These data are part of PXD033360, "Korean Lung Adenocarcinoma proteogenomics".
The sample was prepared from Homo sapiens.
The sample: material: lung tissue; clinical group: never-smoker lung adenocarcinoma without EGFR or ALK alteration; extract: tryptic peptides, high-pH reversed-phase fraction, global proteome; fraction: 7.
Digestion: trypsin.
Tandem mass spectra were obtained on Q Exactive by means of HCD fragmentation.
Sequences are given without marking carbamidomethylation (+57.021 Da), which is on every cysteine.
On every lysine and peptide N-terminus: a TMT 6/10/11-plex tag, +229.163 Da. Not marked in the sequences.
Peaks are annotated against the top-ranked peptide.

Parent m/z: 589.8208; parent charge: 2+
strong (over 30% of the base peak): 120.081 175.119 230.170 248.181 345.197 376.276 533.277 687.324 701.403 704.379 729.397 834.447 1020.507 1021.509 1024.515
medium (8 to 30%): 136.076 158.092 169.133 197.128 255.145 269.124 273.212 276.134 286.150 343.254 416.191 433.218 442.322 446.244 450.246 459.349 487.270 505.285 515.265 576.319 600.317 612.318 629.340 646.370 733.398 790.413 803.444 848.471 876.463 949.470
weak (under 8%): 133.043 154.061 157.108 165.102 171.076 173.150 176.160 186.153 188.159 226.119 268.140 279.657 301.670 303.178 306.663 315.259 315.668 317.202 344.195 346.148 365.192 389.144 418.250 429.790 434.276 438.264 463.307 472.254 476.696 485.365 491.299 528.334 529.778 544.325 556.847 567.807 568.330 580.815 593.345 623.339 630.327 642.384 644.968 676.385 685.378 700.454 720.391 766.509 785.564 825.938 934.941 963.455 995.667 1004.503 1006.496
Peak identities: [(175.119, "y1 +R"), (303.178, "y2 +Q"), (450.246, "y3 +F"), (646.370, "y5 +PV"), (733.398, "y6 +S"), (834.447, "y7 +T"), (345.197, "b1 +D"), (446.244, "b2 +T"), (533.277, "b3 +S"), (630.327, "b4 +P"), (729.397, "b5 +V"), (876.463, "b6 +F"), (157.108, "y1-18"), (158.092, "y1-17"), (286.150, "y2-17"), (433.218, "y3-17"), (629.340, "y5-17"), (515.265, "b3-18"), (612.318, "b4-18"), (317.202, "a1"), (418.250, "a2"), (505.285, "a3"), (701.403, "a5"), (848.471, "a6"), (580.815, "p-18^2+"), (169.133, "int PV-28"), (197.128, "int PV"), (276.134, "int FQ"), (344.195, "int PVF"), (472.254, "int PVFQ"), (120.081, "imm. F"), (230.170, "intact tag")]
Sequences that fit:
* DTSPVFQR [confident]
Chemical formula: C49[13C]4H84N13[15N]O16 | Precursor error: -2.0 ppm | Backbone bonds with an ion: 7 of 7 | Source protein: Midasin (MDN1, Q9NU22) | Precursor neutral mass: 1177.627 Da | Order not shown by the fragments: none